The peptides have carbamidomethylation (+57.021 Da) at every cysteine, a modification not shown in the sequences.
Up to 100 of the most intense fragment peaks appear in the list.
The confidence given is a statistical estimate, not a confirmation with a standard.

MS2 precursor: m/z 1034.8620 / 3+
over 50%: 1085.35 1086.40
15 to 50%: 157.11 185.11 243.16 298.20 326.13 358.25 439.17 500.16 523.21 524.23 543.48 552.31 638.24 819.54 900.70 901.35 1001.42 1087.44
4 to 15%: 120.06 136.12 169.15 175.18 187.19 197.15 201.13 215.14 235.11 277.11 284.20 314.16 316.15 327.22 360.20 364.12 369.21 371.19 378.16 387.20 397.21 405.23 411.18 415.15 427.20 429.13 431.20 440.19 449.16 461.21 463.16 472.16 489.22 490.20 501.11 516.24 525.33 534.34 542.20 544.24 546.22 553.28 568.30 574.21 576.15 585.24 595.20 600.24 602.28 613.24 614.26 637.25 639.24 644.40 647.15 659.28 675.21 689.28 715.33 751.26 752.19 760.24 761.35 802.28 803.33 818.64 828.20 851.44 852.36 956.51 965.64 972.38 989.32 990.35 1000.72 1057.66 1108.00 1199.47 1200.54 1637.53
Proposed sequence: AILEDAFETIAEYPVEIIPHTINGYQR
Confidence: 0.99
Formula: C142H216N34O44 | Intensity explained: 28% | Backbone bonds with an ion: 14 of 26 | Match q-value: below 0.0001 | From protein: Uncharacterized protein (SPN3US_0254, G5DEZ7) | Residues: 41-67 | Organism: Salmonella phage | Precursor neutral mass: 3101.564 Da | Order taken from the database: A1-I2, T9-I10, A11-E12, Y13-I18, P19-H20, T21-I22, G24-Q26
Peak annotations: y1 at 175.18; y4 at 523.21; y5 at 637.25; y7 at 851.44; y9 at 1085.35; y15²⁺ at 900.70; y19²⁺ at 1108.00; b2 at 185.11; b3 at 298.20; b4 at 427.20; b5 at 542.20; b6 at 613.24; b7 at 760.24; b10²⁺ at 552.31; y3-NH3 at 449.16; b9-H2O at 972.38; a6 at 585.24; a2 or y1-H2O at 157.11; y17²⁺ or b18-H2O²⁺ at 1000.72; immonium F at 120.06; immonium Y at 136.12; b6+i at 614.26

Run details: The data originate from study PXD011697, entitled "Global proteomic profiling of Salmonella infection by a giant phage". Material from Salmonella phage SPN3US was analysed. Conditions of this sample: material: cells; medium: M9CA medium with glucose. Proteins were cut into peptides with trypsin. Measured on Orbitrap Fusion Lumos. Fragment m/z values are accurate only to about 0.5.